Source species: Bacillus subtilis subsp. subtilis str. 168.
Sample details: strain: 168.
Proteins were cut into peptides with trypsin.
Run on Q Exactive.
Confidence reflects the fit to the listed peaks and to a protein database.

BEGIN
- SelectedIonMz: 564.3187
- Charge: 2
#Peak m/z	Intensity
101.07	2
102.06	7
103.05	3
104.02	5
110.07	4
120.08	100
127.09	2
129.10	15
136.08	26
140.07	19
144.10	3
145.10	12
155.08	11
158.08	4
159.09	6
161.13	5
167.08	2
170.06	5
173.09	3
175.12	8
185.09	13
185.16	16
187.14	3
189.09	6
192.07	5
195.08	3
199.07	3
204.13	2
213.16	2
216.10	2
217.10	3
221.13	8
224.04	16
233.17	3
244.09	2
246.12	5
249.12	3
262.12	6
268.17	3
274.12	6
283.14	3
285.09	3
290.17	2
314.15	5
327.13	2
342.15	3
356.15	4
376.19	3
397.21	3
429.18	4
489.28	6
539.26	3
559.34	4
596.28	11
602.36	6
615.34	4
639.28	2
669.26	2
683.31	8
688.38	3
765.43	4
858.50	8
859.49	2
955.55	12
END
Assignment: TAPGLEGVLE(+14.02)K
Assignment confidence: 0.35
Annotated peaks: 102.06 is Imm-E, 129.10 is y1-H2O, 145.10 is a2, 155.08 is b2-H2O, 173.09 is b2, 290.17 is y2, 559.34 is y5, 688.38 is y6, 858.50 is y8, 955.55 is y9